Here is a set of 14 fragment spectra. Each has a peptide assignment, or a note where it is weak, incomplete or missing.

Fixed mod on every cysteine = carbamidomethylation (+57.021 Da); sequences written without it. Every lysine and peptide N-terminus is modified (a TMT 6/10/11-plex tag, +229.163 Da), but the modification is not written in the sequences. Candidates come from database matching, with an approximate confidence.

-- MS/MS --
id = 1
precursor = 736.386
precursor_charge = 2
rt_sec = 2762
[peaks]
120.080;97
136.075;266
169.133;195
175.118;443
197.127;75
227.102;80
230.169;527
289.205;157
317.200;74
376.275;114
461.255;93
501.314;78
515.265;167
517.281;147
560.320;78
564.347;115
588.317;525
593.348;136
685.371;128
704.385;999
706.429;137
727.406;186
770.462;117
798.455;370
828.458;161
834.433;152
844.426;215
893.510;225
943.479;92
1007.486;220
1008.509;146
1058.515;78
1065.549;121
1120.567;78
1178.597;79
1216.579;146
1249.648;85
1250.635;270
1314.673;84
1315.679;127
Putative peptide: SM(ox)DLSEYIIR 90%
Peak annotations: {"136.075": "imm. Y", "175.118": "y1", "230.169": "cleaved tag", "289.205": "a1", "317.200": "b1", "515.265": "b3-64", "564.347": "y4", "704.385": "parent-64^2", "844.426": "b6-64", "893.510": "y7", "1007.486": "b7-64", "1120.567": "b8-64"}

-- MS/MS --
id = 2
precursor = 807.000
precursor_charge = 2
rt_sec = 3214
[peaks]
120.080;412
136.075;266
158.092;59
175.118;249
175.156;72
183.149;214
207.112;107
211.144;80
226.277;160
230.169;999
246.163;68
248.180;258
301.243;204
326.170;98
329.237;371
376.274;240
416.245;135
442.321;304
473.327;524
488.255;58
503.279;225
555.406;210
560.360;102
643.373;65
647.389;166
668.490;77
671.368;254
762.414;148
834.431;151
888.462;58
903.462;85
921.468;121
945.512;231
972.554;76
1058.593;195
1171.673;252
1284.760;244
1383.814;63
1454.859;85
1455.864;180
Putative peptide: VIIIGSGVSGLAAAR 90%
Peak annotations: {"158.092": "y1-17", "175.118": "y1", "230.169": "cleaved tag", "301.243": "a1", "329.237": "b1", "442.321": "b2", "555.406": "b3", "668.490": "b4", "945.512": "y11", "1058.593": "y12", "1171.673": "y13", "1284.760": "y14"}

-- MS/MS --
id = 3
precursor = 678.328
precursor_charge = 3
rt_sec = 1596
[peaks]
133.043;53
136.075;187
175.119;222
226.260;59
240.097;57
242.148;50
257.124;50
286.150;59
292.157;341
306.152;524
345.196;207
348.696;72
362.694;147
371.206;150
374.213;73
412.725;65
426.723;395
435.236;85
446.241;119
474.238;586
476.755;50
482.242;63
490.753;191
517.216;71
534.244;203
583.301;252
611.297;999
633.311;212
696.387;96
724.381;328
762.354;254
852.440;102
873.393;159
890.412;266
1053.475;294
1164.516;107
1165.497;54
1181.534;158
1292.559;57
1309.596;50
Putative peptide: DEHLQQYQEVCAQR 99%
Peak annotations: {"133.043": "imm. C(cam)", "136.075": "imm. Y", "175.119": "y1", "242.148": "LQ internal", "257.124": "QQ internal", "286.150": "y2-17", "306.152": "b3^2", "345.196": "b1", "362.694": "b4^2", "374.213": "y3", "426.723": "b5^2", "446.241": "a2", "474.238": "b2", "482.242": "b6-17^2", "490.753": "b6^2", "517.216": "y4-17", "534.244": "y4", "583.301": "a3", "611.297": "b3", "633.311": "y5", "696.387": "a4", "724.381": "b4", "762.354": "y6", "852.440": "b5", "873.393": "y7-17", "890.412": "y7", "1053.475": "y8", "1164.516": "y9-17", "1181.534": "y9", "1292.559": "y10-17", "1309.596": "y10"}

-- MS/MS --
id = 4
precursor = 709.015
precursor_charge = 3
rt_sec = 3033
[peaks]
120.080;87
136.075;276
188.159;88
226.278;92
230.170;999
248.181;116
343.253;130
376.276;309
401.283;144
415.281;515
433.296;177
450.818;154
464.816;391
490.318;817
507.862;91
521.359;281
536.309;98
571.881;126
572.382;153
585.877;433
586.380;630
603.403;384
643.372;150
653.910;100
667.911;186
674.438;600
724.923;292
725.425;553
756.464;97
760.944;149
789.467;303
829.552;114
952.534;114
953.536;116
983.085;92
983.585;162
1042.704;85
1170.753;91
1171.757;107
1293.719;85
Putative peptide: LWNLCPDNM(ox)EACK 90%
Peak annotations: {"230.170": "cleaved tag", "343.253": "b1", "376.276": "y1", "536.309": "y2", "643.372": "b3", "756.464": "b4"}

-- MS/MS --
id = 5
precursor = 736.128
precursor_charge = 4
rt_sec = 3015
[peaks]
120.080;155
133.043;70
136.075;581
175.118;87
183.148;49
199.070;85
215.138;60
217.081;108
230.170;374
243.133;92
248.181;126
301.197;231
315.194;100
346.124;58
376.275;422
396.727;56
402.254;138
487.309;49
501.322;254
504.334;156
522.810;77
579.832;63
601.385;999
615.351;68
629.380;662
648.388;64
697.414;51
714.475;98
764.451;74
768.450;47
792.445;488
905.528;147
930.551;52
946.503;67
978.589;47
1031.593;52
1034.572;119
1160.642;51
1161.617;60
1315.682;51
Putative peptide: TAVQYIESSDSEEIETSELPQK 99%
Peak annotations: {"136.075": "imm. Y", "199.070": "ES-18 internal", "215.138": "IE-28 internal", "217.081": "ES internal", "230.170": "cleaved tag", "243.133": "IE internal", "301.197": "y3^2", "346.124": "SEE internal", "376.275": "y1", "402.254": "b2", "487.309": "y2-17", "501.322": "b3", "504.334": "y2", "601.385": "y3", "629.380": "b4", "714.475": "y4", "764.451": "a5", "792.445": "b5", "905.528": "b6", "930.551": "y6", "1031.593": "y7", "1034.572": "b7", "1160.642": "y8"}

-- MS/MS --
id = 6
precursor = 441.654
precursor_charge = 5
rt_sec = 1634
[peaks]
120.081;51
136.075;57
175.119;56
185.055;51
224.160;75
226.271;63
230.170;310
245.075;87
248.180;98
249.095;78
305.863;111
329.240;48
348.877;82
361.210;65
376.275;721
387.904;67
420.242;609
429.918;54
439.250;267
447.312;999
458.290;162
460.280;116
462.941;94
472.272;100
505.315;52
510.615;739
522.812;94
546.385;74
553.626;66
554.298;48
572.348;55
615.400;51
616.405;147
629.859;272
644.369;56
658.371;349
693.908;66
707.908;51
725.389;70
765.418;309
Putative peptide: RKGDEVDGVDEVAK 99%
Peak annotations: {"224.160": "y2^2", "230.170": "cleaved tag", "245.075": "DE internal", "305.863": "b4^3", "348.877": "b5^3", "376.275": "y1", "420.242": "b7^3", "439.250": "b8^3", "447.312": "y2", "458.290": "b4^2", "472.272": "b9^3", "510.615": "b10^3", "522.812": "b5^2", "546.385": "y3", "553.626": "b11^3", "572.348": "b6^2", "629.859": "b7^2", "658.371": "b8^2", "707.908": "b9^2", "765.418": "b10^2"}

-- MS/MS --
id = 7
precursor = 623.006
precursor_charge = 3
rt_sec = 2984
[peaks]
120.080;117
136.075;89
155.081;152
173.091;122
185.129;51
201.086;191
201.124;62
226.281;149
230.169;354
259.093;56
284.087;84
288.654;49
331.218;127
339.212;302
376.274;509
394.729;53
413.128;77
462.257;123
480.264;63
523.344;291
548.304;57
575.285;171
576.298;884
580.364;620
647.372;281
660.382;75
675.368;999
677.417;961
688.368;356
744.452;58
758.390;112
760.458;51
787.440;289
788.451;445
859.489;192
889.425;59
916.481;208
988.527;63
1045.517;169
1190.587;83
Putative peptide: TMNVLAESDPGFK 99%
Peak annotations: {"120.080": "imm. F", "155.081": "PG internal", "173.091": "AE-28 internal", "185.129": "LA internal", "201.086": "AE internal", "230.169": "cleaved tag", "331.218": "b1", "339.212": "y4^2", "376.274": "y1", "462.257": "b2", "523.344": "y2", "548.304": "a3", "576.298": "b3", "580.364": "y3", "647.372": "a4", "675.368": "b4", "677.417": "y4", "760.458": "a5", "788.451": "b5", "859.489": "b6", "988.527": "b7", "1190.587": "b9"}

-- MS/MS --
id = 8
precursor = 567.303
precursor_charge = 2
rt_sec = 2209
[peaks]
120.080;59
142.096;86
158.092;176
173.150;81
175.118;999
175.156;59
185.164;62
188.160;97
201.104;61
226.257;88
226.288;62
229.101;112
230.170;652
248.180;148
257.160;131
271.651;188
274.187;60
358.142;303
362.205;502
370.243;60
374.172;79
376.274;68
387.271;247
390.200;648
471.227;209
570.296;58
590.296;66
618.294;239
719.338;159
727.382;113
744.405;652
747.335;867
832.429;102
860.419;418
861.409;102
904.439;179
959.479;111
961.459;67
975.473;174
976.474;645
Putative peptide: CPMELVR 99%
Peak annotations: {"158.092": "y1-17", "175.118": "y1", "201.104": "PM-28 internal", "229.101": "PM internal", "230.170": "cleaved tag", "257.160": "y2-17", "274.187": "y2", "358.142": "PME internal", "362.205": "a1", "370.243": "y3-17", "374.172": "MEL internal", "387.271": "y3", "390.200": "b1", "471.227": "PMEL internal", "570.296": "PMELV internal", "590.296": "a3", "618.294": "b3", "719.338": "a4", "727.382": "y6-17", "744.405": "y6", "747.335": "b4", "832.429": "a5", "860.419": "b5", "959.479": "b6"}

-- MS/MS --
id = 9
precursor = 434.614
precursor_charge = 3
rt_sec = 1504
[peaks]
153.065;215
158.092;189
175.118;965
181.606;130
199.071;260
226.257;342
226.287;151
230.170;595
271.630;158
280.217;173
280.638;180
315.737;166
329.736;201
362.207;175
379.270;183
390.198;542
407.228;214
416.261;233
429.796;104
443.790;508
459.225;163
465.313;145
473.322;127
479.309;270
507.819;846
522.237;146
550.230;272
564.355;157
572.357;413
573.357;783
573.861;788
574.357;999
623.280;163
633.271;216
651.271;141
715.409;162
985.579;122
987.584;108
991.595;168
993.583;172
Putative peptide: KAVEAGLR 80%; or KLGEAAVR 10%; or KAVEQIR 5%
Peak annotations for the first candidate: {"158.092": "y1-17", "175.118": "y1", "230.170": "cleaved tag", "329.736": "b2^2", "379.270": "b3^2", "416.261": "y4", "443.790": "b4^2", "479.309": "b5^2", "507.819": "b6^2", "715.409": "y7"}

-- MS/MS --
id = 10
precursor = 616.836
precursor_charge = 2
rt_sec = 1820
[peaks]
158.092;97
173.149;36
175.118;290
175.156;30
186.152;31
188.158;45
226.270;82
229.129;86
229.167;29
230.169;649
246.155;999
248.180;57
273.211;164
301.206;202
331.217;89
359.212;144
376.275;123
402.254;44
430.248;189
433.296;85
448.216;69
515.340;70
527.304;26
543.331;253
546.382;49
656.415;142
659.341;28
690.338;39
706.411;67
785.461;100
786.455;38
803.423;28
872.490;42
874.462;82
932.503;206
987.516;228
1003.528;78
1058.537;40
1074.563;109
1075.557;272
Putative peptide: EAILESDAR 99%
Peak annotations: {"158.092": "y1-17", "175.118": "y1", "229.129": "y2-17", "230.169": "cleaved tag", "246.155": "y2", "331.217": "a1", "359.212": "b1", "402.254": "a2", "430.248": "b2", "448.216": "y4", "515.340": "a3", "543.331": "b3", "656.415": "b4", "690.338": "y6", "785.461": "b5", "803.423": "y7", "872.490": "b6", "874.462": "y8", "987.516": "b7"}

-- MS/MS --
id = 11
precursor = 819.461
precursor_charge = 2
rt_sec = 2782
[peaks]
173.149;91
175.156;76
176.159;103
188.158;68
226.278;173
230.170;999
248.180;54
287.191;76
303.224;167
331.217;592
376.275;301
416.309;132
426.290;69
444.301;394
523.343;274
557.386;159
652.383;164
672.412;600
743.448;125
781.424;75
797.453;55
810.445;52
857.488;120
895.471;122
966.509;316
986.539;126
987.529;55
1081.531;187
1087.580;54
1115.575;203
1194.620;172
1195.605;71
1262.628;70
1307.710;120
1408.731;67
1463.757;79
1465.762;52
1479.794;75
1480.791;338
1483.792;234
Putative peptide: TILDANEEFK 99%
Peak annotations: {"230.170": "cleaved tag", "303.224": "a1", "331.217": "b1", "376.275": "y1", "416.309": "a2", "426.290": "b2-18", "444.301": "b2", "523.343": "y2", "557.386": "b3", "652.383": "y3", "672.412": "b4", "743.448": "b5", "781.424": "y4", "857.488": "b6", "895.471": "y5", "966.509": "y6", "986.539": "b7", "1081.531": "y7", "1087.580": "a8", "1115.575": "b8", "1194.620": "y8", "1307.710": "y9"}

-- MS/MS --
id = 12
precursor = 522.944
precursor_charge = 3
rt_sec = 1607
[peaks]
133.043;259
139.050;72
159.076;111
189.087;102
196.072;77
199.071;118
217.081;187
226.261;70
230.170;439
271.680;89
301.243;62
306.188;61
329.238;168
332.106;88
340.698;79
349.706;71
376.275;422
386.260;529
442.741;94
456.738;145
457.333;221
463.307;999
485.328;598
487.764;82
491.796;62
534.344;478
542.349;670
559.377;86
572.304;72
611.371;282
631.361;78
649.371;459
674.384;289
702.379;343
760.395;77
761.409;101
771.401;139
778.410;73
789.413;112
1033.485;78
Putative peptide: VGVGCSEDASK 99%
Peak annotations: {"133.043": "imm. C(cam)", "159.076": "AS internal", "189.087": "SE-28 internal", "199.071": "SE-18 internal", "217.081": "SE internal", "230.170": "cleaved tag", "301.243": "a1", "329.238": "b1", "332.106": "SED internal", "376.275": "y1", "386.260": "b2", "457.333": "a3", "463.307": "y2", "485.328": "b3", "534.344": "y3", "542.349": "b4", "631.361": "y4-18", "649.371": "y4", "674.384": "a5", "702.379": "b5", "760.395": "y5-18", "771.401": "b6-18", "778.410": "y5", "789.413": "b6", "1033.485": "b8"}

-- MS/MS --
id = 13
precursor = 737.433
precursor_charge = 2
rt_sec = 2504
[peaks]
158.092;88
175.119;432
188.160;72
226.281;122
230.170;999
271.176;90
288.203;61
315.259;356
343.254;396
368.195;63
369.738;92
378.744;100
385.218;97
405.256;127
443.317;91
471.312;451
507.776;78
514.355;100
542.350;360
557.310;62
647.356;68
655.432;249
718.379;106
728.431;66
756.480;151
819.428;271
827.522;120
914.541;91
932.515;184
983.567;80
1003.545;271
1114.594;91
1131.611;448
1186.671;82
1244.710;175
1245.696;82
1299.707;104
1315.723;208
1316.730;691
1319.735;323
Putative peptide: LQAITASSANLR 99%
Peak annotations: {"158.092": "y1-17", "175.119": "y1", "230.170": "cleaved tag", "271.176": "y2-17", "288.203": "y2", "315.259": "a1", "343.254": "b1", "385.218": "y3-17", "443.317": "a2", "471.312": "b2", "514.355": "a3", "542.350": "b3", "557.310": "y11-18^2", "655.432": "b4", "718.379": "y7", "728.431": "parent-18^2", "756.480": "b5", "819.428": "y8", "827.522": "b6", "914.541": "b7", "932.515": "y9", "983.567": "b8-18", "1003.545": "y10", "1114.594": "y11-17", "1131.611": "y11", "1186.671": "b10"}

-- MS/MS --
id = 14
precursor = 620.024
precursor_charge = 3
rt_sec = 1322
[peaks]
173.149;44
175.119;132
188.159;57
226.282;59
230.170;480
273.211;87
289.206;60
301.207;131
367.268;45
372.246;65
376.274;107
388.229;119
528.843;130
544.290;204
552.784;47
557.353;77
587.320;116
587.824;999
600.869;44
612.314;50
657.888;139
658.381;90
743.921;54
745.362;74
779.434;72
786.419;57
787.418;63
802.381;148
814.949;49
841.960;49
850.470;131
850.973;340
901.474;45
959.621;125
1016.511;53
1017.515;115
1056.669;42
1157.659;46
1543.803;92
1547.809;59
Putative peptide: AAGDGGSGPPEKK 99%
Peak annotations: {"230.170": "cleaved tag", "273.211": "a1", "301.207": "b1", "367.268": "y2^2", "372.246": "b2", "376.274": "y1", "528.843": "y5^2", "544.290": "b4", "557.353": "y6^2", "600.869": "y7^2", "657.888": "y9^2", "743.921": "y11^2", "745.362": "b7", "779.434": "y12^2", "802.381": "b8", "959.621": "y4", "1056.669": "y5"}

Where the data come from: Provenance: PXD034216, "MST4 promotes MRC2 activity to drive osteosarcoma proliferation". Species sampled: Homo sapiens. Sample conditions: strain: SaOS-2; material: osteosarcoma cells; tmt mix: MST4 overexpression and empty vector control, three replicates each. Protease used: trypsin. The fragmentation method was HCD, and the measurements were made on Orbitrap Fusion.